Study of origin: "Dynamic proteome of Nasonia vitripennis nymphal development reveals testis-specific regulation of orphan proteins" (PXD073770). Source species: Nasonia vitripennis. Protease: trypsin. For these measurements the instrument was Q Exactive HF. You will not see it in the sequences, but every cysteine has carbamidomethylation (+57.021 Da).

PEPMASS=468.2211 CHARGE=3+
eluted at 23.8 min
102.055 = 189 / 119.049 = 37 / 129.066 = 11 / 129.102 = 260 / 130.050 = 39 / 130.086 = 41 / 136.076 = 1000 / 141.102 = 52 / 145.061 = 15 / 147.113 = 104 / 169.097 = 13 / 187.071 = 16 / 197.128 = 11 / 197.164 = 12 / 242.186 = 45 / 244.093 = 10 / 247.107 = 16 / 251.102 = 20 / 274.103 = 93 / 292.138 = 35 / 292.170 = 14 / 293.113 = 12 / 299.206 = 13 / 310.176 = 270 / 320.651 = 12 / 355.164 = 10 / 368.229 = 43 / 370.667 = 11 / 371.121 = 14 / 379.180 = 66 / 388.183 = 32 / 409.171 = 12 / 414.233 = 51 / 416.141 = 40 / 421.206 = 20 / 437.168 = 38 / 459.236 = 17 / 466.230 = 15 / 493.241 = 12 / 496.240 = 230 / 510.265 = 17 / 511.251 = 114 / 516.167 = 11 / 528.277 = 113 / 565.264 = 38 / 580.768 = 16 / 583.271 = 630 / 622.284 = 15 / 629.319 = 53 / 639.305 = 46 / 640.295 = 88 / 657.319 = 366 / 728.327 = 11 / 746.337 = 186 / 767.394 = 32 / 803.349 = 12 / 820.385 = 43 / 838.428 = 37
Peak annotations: 102.055 [imm E]; 129.102 [y1-H2O]; 130.086 [y1-NH3]; 136.076 [imm Y]; 141.102 [b3-H2O++]; 145.061 [internal SG]; 147.113 [y1]; 187.071 [internal GE]; 242.186 [b2]; 244.093 [internal NE]; 251.102 [internal YS]; 274.103 [internal SGE]; 292.138 [y5++]; 293.113 [internal EY]; 299.206 [b3]; 310.176 [y2]; 320.651 [b6-NH3++]; 414.233 [b4]; 416.141 [internal GDNE]; 421.206 [y3-H2O]; 437.168 [internal EYSG]; 496.240 [y4]; 510.265 [b5-H2O]; 511.251 [b5-NH3]; 528.277 [b5]; 565.264 [y5-H2O]; 583.271 [y5]; 639.305 [b6-H2O]; 640.295 [b6-NH3]; 657.319 [b6]; 728.327 [y6-H2O]; 746.337 [y6]; 803.349 [b7-NH3]; 820.385 [b7]
Candidates: {"KLGDNEYSGEYK": "99%"}
Modifications: none
Elemental formula: C61H91N15O23
Mass error: +0.2 ppm
Intensity explained: 89%
Protein match: Apolipophorins (100120378, A0A7M7G5E8)
Protein positions: 1906-1917